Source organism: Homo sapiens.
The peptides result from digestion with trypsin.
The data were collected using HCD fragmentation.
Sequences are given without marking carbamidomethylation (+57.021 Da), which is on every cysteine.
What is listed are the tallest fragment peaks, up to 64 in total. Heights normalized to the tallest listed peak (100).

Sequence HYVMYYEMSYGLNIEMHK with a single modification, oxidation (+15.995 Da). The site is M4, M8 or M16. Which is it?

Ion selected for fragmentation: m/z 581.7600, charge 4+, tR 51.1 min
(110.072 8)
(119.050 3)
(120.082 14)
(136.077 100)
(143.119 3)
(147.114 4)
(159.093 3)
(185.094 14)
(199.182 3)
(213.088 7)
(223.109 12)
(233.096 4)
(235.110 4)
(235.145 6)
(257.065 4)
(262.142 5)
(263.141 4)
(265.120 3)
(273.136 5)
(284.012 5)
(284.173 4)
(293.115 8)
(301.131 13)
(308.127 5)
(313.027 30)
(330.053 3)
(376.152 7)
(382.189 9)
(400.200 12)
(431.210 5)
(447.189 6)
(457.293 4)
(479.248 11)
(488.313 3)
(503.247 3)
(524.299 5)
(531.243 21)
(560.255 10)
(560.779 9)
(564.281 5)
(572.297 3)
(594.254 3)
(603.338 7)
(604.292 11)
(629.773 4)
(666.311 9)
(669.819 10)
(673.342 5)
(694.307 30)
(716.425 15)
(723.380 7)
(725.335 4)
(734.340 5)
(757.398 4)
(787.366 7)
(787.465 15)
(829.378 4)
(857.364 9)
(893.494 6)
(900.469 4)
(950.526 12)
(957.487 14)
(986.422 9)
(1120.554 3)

The modification is located at M16, i.e. HYVMYYEMSYGLNIEM[Oxidation]HK. y8++ at 479.248, y10++ at 604.292 and y8 at 957.487 will fit M16 but will not fit M8. The evidence from b4 at 531.243, b5 at 694.307 and y8 at 957.487 fits M16 and not M4.

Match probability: 0.90
Marked peaks: 110.072 (H immonium); 136.077 (Y immonium); 147.114 (y1); 235.145 (int YV-CO); 263.141 (int YV); 265.120 (int YE-CO); 273.136 (a2); 284.173 (y2); 293.115 (int YE); 301.131 (b2); 308.127 (int SYG); 382.189 (b3-H2O); 400.200 (b3); 431.210 (y3); 479.248 (y8++); 503.247 (a4); 531.243 (b4); 560.255 (y4); 560.779 (y9++); 572.297 (y10-CH4SO++); 604.292 (y10++); 666.311 (a5); 669.819 (y11++); 673.342 (y5); 694.307 (b5); 723.380 (y6-CH4SO); 725.335 (y12-H2O++); 734.340 (y12++); 829.378 (a6); 857.364 (b6); 893.494 (y8-CH4SO); 900.469 (y7); 957.487 (y8); 986.422 (b7); 1120.554 (y9)